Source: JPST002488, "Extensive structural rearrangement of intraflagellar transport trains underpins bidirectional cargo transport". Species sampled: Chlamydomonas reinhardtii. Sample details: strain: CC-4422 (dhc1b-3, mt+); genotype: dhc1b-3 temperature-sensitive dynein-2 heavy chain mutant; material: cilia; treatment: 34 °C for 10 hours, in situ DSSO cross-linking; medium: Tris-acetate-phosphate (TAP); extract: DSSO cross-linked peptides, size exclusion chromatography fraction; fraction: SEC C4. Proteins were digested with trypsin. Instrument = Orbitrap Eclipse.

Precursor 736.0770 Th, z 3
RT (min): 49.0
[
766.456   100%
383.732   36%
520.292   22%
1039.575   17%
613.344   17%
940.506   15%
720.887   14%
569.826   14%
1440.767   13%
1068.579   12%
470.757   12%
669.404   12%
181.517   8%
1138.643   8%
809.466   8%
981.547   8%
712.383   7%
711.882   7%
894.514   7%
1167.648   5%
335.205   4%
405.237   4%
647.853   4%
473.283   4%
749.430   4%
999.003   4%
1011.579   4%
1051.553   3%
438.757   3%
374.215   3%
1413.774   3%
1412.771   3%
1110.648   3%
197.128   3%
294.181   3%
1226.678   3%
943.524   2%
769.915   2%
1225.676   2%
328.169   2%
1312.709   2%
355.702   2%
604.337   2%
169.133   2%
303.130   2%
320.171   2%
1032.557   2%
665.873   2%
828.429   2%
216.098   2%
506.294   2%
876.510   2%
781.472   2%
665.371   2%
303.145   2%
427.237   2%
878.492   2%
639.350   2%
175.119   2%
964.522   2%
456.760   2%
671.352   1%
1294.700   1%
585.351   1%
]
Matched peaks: 175.119 y1 +R, 374.215 y3 +AQ, 473.283 y4 +V, 669.404 y6 +PV, 335.205 y6^2, 766.456 y7 +P, 383.732 y7^2, 894.514 y8 +Q, 981.547 y9 +S, 1068.579 y10 +S, 1167.648 y11 +V, 320.171 b2 +YR, 613.344 b5 +PPV, 355.702 b6^2 +P, 809.466 b7 +V, 405.237 b7^2, 940.506 b8 +M, 470.757 b8^2, 1039.575 b9 +V, 520.292 b9^2, 1138.643 b10 +V, 569.826 b10^2, 1225.676 b11 +S, 1312.709 b12 +S, 1440.767 b13 +Q, 720.887 b13^2, 749.430 y7-17, 964.522 y9-17, 1051.553 y10-17, 303.145 b2-17, 604.337 b11-18^2, 1294.700 b12-18, 647.853 b12-18^2, 711.882 b13-18^2, 943.524 b18-18^2, 585.351 a5, 781.472 a7, 1011.579 a9, 1110.648 a10, 1412.771 a13, 169.133 int PV-28, 197.128 int PV, 216.098 int SQ, 294.181 int PPV, 303.130 int SSQ, 328.169 int PVM, 427.237 int VPVM, 712.383 b13-18^2 13C, 1226.678 b11 13C, 1413.774 a13 13C
Assignment: YRPPVPVMVVSSQPPVVAQR
Assignment confidence: very strong
Mods: none | Chemical formula: C100H164N28O26S | Bonds covered: 14 of 19 | Protein: Pyruvate kinase (CHLRE_05g234700v5, A0A2K3DST4) | Residues: 2218-2237 | Observed mass: 2205.209 Da | Order not shown by the fragments: Y1-R2, P3-V5, P15-V16, A18-Q19